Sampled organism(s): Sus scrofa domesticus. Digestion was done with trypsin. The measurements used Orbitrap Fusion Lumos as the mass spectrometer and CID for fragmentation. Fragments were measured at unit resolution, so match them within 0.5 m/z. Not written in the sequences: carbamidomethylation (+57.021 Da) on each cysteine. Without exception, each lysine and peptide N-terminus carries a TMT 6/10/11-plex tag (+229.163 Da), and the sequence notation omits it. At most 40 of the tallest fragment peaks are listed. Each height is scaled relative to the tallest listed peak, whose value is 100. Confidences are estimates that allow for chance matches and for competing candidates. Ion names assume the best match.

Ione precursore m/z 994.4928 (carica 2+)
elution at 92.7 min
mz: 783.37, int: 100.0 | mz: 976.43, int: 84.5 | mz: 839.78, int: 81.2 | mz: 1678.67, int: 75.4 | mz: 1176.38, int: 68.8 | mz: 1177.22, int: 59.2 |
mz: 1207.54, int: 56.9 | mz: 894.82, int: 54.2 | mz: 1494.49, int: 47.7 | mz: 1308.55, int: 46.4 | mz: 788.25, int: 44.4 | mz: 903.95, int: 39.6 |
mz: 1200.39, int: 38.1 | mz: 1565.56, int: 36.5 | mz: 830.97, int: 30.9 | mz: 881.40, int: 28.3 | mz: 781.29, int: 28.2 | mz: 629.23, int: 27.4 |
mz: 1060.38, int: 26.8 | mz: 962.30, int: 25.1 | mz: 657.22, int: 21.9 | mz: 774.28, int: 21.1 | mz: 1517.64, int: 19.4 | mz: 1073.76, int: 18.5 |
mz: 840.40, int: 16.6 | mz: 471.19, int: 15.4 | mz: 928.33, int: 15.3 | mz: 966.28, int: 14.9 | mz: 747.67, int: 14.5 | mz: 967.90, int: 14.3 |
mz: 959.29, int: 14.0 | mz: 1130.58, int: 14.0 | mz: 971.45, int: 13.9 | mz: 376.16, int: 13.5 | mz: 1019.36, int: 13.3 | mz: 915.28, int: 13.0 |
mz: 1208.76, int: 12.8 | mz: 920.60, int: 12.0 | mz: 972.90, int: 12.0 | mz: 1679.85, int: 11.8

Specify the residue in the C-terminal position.
Tyrosine, written Y.

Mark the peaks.
y7 = 781.29, y8 = 928.33, y12 = 1200.39, y14 = 1517.64, b2 = 471.19, b3 = 657.22, b4 = 788.25, b7 = 959.29, b8 = 1060.38, b9 = 1207.54, b10 = 1308.55, b12 = 1494.49, b13 = 1565.56, b14 = 1678.67, a3 = 629.23, b14 M+1 = 1679.85

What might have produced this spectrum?
LQWMGGGTFTGEALQY 99%